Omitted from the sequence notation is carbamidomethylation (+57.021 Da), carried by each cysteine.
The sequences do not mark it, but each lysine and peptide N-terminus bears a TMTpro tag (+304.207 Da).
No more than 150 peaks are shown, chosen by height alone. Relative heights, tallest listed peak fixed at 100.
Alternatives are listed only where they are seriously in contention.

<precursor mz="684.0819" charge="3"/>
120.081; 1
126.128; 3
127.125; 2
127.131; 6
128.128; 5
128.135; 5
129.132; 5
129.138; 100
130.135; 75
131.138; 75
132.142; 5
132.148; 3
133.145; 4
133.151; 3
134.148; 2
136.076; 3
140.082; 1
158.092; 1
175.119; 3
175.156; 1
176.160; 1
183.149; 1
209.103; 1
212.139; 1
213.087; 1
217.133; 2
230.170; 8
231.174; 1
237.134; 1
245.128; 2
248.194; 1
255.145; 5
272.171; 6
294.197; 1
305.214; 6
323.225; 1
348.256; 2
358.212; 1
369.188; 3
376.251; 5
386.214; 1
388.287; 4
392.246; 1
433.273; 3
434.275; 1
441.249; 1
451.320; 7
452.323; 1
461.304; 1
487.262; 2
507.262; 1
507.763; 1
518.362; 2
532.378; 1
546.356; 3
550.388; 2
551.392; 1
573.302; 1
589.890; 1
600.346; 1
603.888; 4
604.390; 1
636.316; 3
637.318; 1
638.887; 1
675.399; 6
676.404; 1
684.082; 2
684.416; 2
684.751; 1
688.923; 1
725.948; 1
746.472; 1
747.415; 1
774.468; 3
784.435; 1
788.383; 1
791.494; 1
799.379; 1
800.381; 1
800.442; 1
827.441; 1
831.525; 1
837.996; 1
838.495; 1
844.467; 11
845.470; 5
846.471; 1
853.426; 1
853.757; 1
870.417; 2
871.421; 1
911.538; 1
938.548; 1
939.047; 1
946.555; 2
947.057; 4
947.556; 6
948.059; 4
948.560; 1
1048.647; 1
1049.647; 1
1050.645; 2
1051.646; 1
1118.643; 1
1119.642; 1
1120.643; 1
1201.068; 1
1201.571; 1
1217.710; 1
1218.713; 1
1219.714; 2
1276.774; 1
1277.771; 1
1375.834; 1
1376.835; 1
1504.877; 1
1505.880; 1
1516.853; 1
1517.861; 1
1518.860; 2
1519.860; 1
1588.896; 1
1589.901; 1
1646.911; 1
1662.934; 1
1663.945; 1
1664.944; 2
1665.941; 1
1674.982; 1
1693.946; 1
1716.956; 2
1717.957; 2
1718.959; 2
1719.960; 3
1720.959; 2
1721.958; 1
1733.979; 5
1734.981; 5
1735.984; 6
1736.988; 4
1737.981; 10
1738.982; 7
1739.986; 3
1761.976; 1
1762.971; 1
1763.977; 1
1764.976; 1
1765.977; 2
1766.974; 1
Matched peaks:
ion	m/z
y1 +R	175.119
y2 +P	272.171
y3 +N	386.214
y4 +T	487.262
y5 +I	600.346
y6 +F	747.415
y7 +P	844.467
y8 +K	1276.774
y8++	638.887
y9 +V	1375.834
y10 +E	1504.877
y12 +GL	1674.982
y12++	837.996
b1 +A	376.251
b2 +G	433.273
b3 +L	546.356
b4 +E	675.399
b5 +V	774.468
b6++ +K	603.888
b8++ +PF	725.948
y1-NH3	158.092
y2-NH3	255.145
y3-NH3	369.188
y7-NH3	827.441
a1	348.256
a3	518.362
a5	746.472
parent+++	684.082
PFI internal	358.212
PFITN internal	573.302
Imm-F	120.081
tag ion	305.214
tag reporter	126.128
tag reporter	127.125
tag reporter	127.131
tag reporter	128.128
tag reporter	128.135
tag reporter	129.132
tag reporter	129.138
tag reporter	130.135
tag reporter	131.138
tag reporter	132.142
tag reporter	132.148
tag reporter	133.145
tag reporter	133.151
tag reporter	134.148
b2 13C	434.275
b6++ 13C	604.390
b4 13C	676.404
parent+++ 13C	684.416
parent+++ 13C2	684.751
y12++ 13C	838.495
y7 13C	845.470
y7 13C2	846.471
y8 13C	1277.771
y9 13C	1376.835
y10 13C	1505.880
Candidate: AGLEVKPFITNPR
Probability correct: 99%
Other contenders: -
Chemical formula: C82[13C]14H158N20[15N]4O24 | Theoretical neutral mass: 2049.2232 Da | Precursor mass error: +0.3 ppm | Intensity explained: 70% | Bond coverage: 12 of 12 | Source protein: Aspartoacylase (Aspa, Q9R1T5) | Organism: Rattus norvegicus | Observed mass: 2049.224 Da

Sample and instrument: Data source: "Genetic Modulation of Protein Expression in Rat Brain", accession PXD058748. Organism(s): Rattus norvegicus. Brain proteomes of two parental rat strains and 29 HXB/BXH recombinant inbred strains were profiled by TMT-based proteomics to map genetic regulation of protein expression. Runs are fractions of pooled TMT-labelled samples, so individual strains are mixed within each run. Peptides were generated by digestion with trypsin. Setup: Orbitrap Fusion, HCD.